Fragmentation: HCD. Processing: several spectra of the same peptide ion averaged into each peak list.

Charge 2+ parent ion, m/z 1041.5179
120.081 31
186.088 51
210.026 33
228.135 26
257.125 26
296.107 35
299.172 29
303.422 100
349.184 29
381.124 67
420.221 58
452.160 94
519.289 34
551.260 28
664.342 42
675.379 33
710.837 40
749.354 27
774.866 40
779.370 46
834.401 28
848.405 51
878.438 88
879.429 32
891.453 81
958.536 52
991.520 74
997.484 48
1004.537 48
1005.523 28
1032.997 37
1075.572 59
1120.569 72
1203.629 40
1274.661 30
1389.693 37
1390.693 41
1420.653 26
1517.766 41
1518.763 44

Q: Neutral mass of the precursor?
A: The value is 2081.021 Da, the product of (m/z − 1.00728) and 2.

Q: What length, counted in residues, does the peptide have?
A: Its length is 20 residues.

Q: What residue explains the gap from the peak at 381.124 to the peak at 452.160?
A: With a residue mass of 71.037, alanine (A) matches the gap of 71.036.

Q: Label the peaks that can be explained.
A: 296.107 = a2; 349.184 = y3; 381.124 = b3; 420.221 = y4; 452.160 = b4; 519.289 = y5; 675.379 = y7; 891.453 = y9; 1004.537 = y10; 1005.523 = y10 isotope; 1032.997 = precursor-NH3++; 1075.572 = y11; 1203.629 = y12; 1274.661 = y13; 1389.693 = y14; 1390.693 = y14 isotope

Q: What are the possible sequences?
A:
  C[+57.0215]YGAIKDAQALSEGVVASSR, 0.99

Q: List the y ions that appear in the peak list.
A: y3, y4, y5, y7, y9, y10, y11, y12, y13 and y14.

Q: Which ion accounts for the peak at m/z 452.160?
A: m/z 452.160 is labelled b4, which refers to the first 4 residues (CYGA), charge 1+.

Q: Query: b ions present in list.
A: b3 and b4.